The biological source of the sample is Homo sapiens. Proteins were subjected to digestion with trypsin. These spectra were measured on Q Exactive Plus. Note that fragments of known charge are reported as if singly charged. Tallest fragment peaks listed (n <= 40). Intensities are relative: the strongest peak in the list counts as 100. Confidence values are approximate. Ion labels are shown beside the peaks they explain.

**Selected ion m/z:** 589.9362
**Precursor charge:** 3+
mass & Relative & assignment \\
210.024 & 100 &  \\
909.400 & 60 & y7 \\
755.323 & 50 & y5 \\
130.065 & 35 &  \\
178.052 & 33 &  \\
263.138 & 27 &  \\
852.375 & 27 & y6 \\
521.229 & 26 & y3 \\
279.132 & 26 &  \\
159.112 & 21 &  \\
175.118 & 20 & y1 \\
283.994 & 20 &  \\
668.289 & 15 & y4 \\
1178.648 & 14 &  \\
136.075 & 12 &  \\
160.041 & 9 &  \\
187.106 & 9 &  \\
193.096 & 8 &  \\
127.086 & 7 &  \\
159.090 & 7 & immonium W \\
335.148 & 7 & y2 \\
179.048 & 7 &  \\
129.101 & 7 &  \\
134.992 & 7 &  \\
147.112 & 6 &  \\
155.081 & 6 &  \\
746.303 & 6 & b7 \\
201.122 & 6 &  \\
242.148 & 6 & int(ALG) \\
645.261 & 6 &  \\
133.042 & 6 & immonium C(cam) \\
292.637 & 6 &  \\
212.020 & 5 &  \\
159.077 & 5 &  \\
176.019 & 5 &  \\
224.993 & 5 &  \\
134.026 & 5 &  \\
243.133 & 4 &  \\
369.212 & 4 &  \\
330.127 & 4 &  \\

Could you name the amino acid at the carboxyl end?
That is arginine (R).

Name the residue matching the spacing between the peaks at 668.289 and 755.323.
The observed gap, 87.034, agrees with the residue mass of serine (S), 87.032.

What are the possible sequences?
#1 LGTDQC(+57.02)ALGPSFWC(+57.02)R - 99%

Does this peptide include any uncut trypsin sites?
No missed sites.

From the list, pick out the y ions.
y1, y2, y3, y4, y5, y6 and y7.

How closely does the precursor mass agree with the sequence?
Theoretical m/z = 589.9362, thus error = -0.1 ppm.